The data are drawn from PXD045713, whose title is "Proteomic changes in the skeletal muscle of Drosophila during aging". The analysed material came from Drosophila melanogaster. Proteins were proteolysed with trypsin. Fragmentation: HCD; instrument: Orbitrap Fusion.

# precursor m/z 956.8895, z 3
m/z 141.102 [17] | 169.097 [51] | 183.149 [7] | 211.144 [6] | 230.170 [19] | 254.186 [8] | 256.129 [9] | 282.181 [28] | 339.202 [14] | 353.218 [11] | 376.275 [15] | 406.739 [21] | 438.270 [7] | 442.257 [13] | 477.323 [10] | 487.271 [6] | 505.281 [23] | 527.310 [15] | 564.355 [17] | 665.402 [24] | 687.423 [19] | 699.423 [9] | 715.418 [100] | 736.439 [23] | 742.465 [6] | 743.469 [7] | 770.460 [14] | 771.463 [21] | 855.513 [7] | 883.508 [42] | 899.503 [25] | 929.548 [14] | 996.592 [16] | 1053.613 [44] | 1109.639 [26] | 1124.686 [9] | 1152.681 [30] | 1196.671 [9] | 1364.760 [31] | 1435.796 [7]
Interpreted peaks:
141.102: int PA-28
169.097: int PA
183.149: int PL-28
211.144: int PL
230.170: tag ion
256.129: int PAS
282.181: int LPA
339.202: int PAIG
353.218: int PAIA
376.275: y1
438.270: int PAIGV
477.323: y2
487.271: b3-18
505.281: b3
564.355: y3
665.402: y4
687.423: a5
715.418: b5
736.439: y5
855.513: a7
883.508: b7
899.503: y6
996.592: b8
1053.613: b9
1109.639: y8
1124.686: a10
1152.681: b10
1196.671: y9
1364.760: y11
1435.796: y12
Peptide matches: {"(tmt)-STSPLPAIGVPAIAPASPIYATSTK(tmt)": "99%"}
Modifications: a TMT 6/10/11-plex tag on the N-terminus and a TMT 6/10/11-plex tag on K25; Calculated mass: 2867.6414 Da; Precursor mass error: +1.8 ppm; Bonds covered: 16 of 24; Observed mass: 2867.647 Da